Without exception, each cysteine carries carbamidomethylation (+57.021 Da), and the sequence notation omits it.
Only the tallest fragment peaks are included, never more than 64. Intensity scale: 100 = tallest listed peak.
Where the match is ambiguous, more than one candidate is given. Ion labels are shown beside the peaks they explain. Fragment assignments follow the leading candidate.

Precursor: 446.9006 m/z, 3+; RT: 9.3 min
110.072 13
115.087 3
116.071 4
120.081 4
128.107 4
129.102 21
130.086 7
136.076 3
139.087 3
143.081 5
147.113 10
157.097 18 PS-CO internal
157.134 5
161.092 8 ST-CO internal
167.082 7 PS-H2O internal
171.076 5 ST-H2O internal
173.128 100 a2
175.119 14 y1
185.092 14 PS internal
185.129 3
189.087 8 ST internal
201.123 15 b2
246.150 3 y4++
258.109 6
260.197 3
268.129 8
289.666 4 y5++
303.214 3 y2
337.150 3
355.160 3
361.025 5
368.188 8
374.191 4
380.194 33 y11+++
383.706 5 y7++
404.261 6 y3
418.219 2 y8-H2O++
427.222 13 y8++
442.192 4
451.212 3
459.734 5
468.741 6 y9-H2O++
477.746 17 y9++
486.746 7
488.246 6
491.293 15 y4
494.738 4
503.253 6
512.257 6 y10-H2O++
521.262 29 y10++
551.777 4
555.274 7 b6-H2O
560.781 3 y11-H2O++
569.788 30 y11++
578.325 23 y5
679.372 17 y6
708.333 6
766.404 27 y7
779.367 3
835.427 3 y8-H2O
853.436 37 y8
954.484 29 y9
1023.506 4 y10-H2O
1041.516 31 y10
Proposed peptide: SLPSTSSTSSTKR
ID confidence: 0.99
Chemical formula: C53H95N17O23
Intensity explained: 76%
Protein: Nuclear factor 1 A-type (NFIA, Q12857)
Location: 265-277
Protein's organism: Homo sapiens
Precursor neutral mass: 1337.680 Da
Order taken from the database: S1-L2

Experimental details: The specimen is from Homo sapiens. The proteins had been digested by trypsin. Instrument: Q Exactive (fragmentation by HCD).